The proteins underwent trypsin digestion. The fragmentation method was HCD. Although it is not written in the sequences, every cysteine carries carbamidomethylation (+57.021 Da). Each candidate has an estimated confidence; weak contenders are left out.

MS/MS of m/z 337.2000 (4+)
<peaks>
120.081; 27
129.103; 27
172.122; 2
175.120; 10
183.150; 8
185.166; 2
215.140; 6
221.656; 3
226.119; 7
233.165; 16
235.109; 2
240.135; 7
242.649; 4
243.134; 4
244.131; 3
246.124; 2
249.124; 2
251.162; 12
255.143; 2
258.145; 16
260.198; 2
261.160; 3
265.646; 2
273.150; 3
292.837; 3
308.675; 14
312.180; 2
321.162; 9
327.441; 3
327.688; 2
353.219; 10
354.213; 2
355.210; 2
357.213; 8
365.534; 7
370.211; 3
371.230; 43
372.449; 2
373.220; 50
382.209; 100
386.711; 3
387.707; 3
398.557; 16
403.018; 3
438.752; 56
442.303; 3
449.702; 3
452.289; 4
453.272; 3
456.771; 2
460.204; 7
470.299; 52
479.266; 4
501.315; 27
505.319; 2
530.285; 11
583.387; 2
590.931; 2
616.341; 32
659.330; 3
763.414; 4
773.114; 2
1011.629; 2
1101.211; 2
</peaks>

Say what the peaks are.
175.120 = y1 +R | 373.220 = y3 +PT | 501.315 = y4 +K | 251.162 = y4(2+) | 616.341 = y5 +D | 308.675 = y5(2+) | 763.414 = y6 +F | 382.209 = y6(2+) | 255.143 = y6(3+) | 438.752 = y7(2+) +L | 292.837 = y7(3+) | 258.145 = b2 +KE | 371.230 = b3 +I | 470.299 = b4 +V | 583.387 = b5 +L | 355.210 = y3-H2O | 242.649 = y4-NH3(2+) | 240.135 = b2-H2O | 353.219 = b3-H2O | 452.289 = b4-H2O | 453.272 = b4-NH3 | 357.213 = b6-NH3(2+) | 442.303 = a4 | 215.140 = internal EI-CO | 233.165 = internal LF-CO | 243.134 = internal EI | 244.131 = internal DK | 261.160 = internal LF | 120.081 = imm(F)

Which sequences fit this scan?
1) KEIVLFDKPTR 90%